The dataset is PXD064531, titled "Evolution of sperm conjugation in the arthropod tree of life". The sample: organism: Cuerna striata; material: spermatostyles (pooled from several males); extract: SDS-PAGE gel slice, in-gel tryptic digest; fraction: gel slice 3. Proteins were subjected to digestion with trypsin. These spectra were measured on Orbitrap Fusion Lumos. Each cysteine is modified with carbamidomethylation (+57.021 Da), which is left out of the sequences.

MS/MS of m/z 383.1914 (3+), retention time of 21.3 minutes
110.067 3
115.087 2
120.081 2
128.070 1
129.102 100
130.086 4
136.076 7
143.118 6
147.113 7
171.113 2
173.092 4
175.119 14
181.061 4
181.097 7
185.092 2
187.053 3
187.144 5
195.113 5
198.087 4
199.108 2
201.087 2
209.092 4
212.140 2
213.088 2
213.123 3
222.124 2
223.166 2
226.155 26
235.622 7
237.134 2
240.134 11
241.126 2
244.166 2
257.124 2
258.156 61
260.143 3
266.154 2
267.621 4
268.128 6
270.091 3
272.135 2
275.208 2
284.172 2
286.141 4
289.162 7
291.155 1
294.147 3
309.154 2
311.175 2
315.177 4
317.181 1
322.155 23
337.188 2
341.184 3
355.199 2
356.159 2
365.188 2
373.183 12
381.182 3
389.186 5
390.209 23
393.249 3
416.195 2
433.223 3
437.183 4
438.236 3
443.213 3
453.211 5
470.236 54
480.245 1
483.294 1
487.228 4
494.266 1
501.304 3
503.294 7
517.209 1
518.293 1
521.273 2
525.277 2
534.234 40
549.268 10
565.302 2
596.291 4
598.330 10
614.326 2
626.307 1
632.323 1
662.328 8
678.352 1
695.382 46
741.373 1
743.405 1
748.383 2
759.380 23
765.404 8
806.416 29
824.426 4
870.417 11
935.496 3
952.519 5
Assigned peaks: [(175.119, "y1+"), (322.155, "y2+"), (437.183, "y3+"), (534.234, "y4+"), (267.621, "y4++"), (662.328, "y5+"), (759.380, "y6+"), (260.143, "b2+"), (389.186, "b3+"), (614.326, "b5+"), (487.228, "b8++"), (258.156, "y2-CH4SO+"), (373.183, "y3-CH4SO+"), (470.236, "y4-CH4SO+"), (517.209, "y4-NH3+"), (235.622, "y4-CH4SO++"), (598.330, "y5-CH4SO+"), (695.382, "y6-CH4SO+"), (741.373, "y6-H2O+"), (824.426, "y7-CH4SO+"), (870.417, "y7-H2O+"), (952.519, "y8-CH4SO+")]
Likeliest peptide: MKEPKPDM[Oxidation]R (0.99)
Molecular formula: C47H82N14O15S2
Mass error: -0.2 ppm
Backbone bonds with an ion: 7 of 8
Protein: Uncharacterized protein (g.18179, A0A1B6FYU9)
Position in protein: 482-490
Order not shown by the fragments: M1-K2